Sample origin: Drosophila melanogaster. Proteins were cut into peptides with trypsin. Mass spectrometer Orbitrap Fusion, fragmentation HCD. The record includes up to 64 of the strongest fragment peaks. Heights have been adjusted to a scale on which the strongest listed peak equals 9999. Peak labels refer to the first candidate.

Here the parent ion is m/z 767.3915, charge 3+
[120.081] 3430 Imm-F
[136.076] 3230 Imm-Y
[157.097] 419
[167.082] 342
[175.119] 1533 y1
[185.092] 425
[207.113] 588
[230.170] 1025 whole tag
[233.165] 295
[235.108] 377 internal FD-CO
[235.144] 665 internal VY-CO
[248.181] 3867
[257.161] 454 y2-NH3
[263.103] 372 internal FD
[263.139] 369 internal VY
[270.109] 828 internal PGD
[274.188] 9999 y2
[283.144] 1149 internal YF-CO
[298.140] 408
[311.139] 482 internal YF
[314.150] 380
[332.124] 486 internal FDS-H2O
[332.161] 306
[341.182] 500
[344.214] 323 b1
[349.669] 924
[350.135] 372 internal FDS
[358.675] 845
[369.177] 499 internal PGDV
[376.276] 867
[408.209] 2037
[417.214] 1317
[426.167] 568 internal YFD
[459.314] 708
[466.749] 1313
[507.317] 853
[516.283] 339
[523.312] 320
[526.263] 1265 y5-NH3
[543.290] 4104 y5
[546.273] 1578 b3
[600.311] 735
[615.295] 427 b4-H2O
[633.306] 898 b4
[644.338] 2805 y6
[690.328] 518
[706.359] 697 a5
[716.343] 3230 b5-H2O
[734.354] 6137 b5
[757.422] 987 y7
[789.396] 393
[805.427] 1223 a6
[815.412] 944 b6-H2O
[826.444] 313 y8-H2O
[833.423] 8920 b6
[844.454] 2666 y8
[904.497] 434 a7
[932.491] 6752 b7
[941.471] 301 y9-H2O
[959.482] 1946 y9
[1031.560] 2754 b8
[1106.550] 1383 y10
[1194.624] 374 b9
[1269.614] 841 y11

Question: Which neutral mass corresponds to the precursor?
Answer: Applying (m/z − 1.00728) × 3 yields 2299.153 Da.

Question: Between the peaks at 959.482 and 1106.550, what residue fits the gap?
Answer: The spacing of 147.068 matches phenylalanine (F), whose residue mass is 147.068.

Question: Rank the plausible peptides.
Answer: (tmt)-NSDSTVVVYFDSLTPGDVR (very strong, 99%)